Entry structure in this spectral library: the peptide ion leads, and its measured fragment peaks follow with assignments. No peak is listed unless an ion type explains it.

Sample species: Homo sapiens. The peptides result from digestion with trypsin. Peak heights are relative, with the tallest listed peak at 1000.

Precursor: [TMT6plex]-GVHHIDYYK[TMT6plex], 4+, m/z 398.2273
```
m/z 110.072 I 749 = immonium H
m/z 136.076 I 1000 = immonium Y
m/z 223.155 I 32 = int(HI-CO)
m/z 230.170 I 167 = tag ion
m/z 251.150 I 19 = int(HI)
m/z 287.191 I 45 = b1
m/z 358.265 I 62 = a2
m/z 366.177 I 47 = int(HID)
m/z 376.276 I 569 = y1
m/z 386.260 I 144 = b2
m/z 495.324 I 93 = a3
m/z 523.318 I 458 = b3
m/z 539.339 I 63 = y2
m/z 632.383 I 49 = a4
m/z 660.378 I 153 = b4
m/z 888.490 I 101 = b6
```
Posterior probability: 0.99

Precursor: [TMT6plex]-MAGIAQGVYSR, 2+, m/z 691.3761
```
m/z 136.075 I 231 = immonium Y
m/z 175.119 I 222 = y1
m/z 230.171 I 1000 = tag ion
m/z 333.216 I 217 = a1
m/z 361.211 I 158 = b1
m/z 408.186 I 94 = y3-NH3
m/z 489.271 I 159 = b3
m/z 602.352 I 180 = b4
m/z 673.392 I 341 = b5
m/z 801.451 I 400 = b6
m/z 858.471 I 471 = b7
m/z 957.543 I 113 = b8
m/z 1021.543 I 198 = y10
```
Posterior probability: 0.99

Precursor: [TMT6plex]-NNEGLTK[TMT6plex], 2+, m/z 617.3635
```
m/z 230.170 I 1000 = tag ion
m/z 316.218 I 134 = a1
m/z 344.212 I 247 = b1
m/z 376.276 I 341 = y1
m/z 430.262 I 83 = a2
m/z 458.257 I 179 = b2
m/z 459.317 I 22 = y2-H2O
m/z 477.323 I 213 = y2
m/z 559.305 I 123 = a3
m/z 587.298 I 250 = b3
m/z 590.407 I 67 = y3
m/z 608.353 I 21 = parent-H2O^2
m/z 608.851 I 111 = parent-NH3^2
m/z 644.318 I 201 = b4
m/z 647.429 I 297 = y4
m/z 729.407 I 149 = a5
m/z 757.404 I 213 = b5
m/z 758.462 I 70 = y5-H2O
m/z 776.472 I 94 = y5
m/z 830.458 I 37 = a6
m/z 858.452 I 100 = b6
m/z 873.490 I 27 = y6-NH3
m/z 890.513 I 135 = y6
```
Posterior probability: 0.99

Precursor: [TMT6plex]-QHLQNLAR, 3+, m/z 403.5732
```
m/z 101.071 I 84 = immonium Q
m/z 110.072 I 1000 = immonium H
m/z 112.087 I 92 = immonium R-NH3
m/z 158.092 I 117 = y1-NH3
m/z 175.119 I 534 = y1
m/z 200.139 I 84 = int(NL-CO)
m/z 228.134 I 29 = int(NL)
m/z 229.130 I 117 = y2-NH3
m/z 230.170 I 462 = tag ion
m/z 242.151 I 29 = int(LQ)
m/z 243.108 I 75 = int(QN)
m/z 246.156 I 119 = y2
m/z 248.147 I 91 = b2^2
m/z 251.150 I 20 = int(HL)
m/z 299.169 I 19 = int(NLA)
m/z 330.234 I 321 = a1
m/z 356.196 I 51 = int(LQN)
m/z 358.229 I 927 = b1
m/z 426.244 I 21 = y7^2
m/z 456.255 I 76 = y4-NH3
m/z 467.292 I 340 = a2
m/z 473.283 I 363 = y4
m/z 495.288 I 795 = b2
m/z 580.382 I 30 = a3
m/z 584.315 I 259 = y5-NH3
m/z 601.341 I 383 = y5
m/z 608.370 I 104 = b3
m/z 714.427 I 90 = y6
m/z 736.432 I 47 = b4
```
Posterior probability: 0.99

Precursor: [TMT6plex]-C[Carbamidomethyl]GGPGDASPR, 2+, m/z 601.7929
```
m/z 112.087 I 93 = immonium R-NH3
m/z 133.043 I 17 = immonium C(cam)
m/z 157.108 I 22 = y1-H2O
m/z 158.092 I 106 = y1-NH3
m/z 175.119 I 235 = y1
m/z 230.170 I 486 = tag ion
m/z 255.145 I 490 = y2-NH3
m/z 270.107 I 113 = int(PGD)
m/z 272.171 I 149 = y2
m/z 327.129 I 25 = int(GPGD)
m/z 342.177 I 57 = y3-NH3
m/z 359.203 I 51 = y3
m/z 362.204 I 156 = a1
m/z 390.200 I 181 = b1
m/z 412.229 I 104 = y4-H2O
m/z 419.226 I 20 = a2
m/z 430.241 I 1000 = y4
m/z 447.223 I 82 = b2
m/z 476.246 I 25 = a3
m/z 504.243 I 241 = b3
m/z 658.320 I 30 = b5
m/z 699.346 I 19 = y7
m/z 756.371 I 24 = y8
m/z 773.344 I 654 = b6
m/z 813.382 I 129 = y9
m/z 816.384 I 16 = a7
m/z 844.382 I 149 = b7
m/z 903.418 I 76 = a8
m/z 913.401 I 57 = b8-H2O
m/z 931.409 I 120 = b8
```
Posterior probability: 0.99